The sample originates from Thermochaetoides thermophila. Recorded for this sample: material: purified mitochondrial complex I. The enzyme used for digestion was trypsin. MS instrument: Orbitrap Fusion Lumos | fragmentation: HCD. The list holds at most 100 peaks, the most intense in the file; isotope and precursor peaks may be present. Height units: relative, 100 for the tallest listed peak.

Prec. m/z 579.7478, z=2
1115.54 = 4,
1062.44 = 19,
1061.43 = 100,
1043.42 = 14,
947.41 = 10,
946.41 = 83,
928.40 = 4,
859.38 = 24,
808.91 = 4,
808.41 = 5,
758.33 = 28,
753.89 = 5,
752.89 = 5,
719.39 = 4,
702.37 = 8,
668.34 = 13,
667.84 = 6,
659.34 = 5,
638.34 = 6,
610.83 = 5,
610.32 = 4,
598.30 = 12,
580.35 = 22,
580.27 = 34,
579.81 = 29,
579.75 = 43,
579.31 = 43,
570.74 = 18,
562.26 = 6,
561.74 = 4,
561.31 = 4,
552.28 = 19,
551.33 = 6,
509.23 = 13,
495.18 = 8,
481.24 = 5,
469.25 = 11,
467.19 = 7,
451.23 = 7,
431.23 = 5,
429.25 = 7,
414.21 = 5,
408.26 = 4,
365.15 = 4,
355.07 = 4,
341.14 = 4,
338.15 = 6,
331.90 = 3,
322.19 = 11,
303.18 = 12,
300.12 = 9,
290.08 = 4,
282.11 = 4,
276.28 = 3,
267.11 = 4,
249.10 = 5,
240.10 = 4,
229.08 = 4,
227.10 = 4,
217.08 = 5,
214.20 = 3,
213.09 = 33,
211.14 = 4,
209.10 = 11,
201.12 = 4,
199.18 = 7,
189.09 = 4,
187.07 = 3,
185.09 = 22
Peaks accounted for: y2 +FR = 322.19 | y3 +F = 469.25 | y4 +E = 598.30 | y5 +C[Carbamidomethyl] = 758.33 | y6 +T = 859.38 | y7 +S = 946.41 | y8 +D = 1061.43 | b2 +PD = 213.09 | b3 +S = 300.12 | y7-H2O = 928.40 | y8-H2O = 1043.42 | b3-H2O = 282.11 | a2 = 185.09 | precursor-H2O^2+ = 570.74 | precursor^2+ = 579.75 | int. ST = 189.09 | int. C[Carbamidomethyl]E = 290.08 | y7 iso1 = 947.41 | y8 iso1 = 1062.44
Putative peptide: PDSTC[Carbamidomethyl]EFFR
Probability: 99%
Precursor error: -0.1 ppm
Explained intensity: 53%
Bond coverage: 7 of 8
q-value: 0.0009
From protein: NADH dehydrogenase (Ubiquinone)-like protein (CTHT_0048740, G0SB35)
Observed mass: 1157.481 Da
Order not shown by the fragments: F8-R9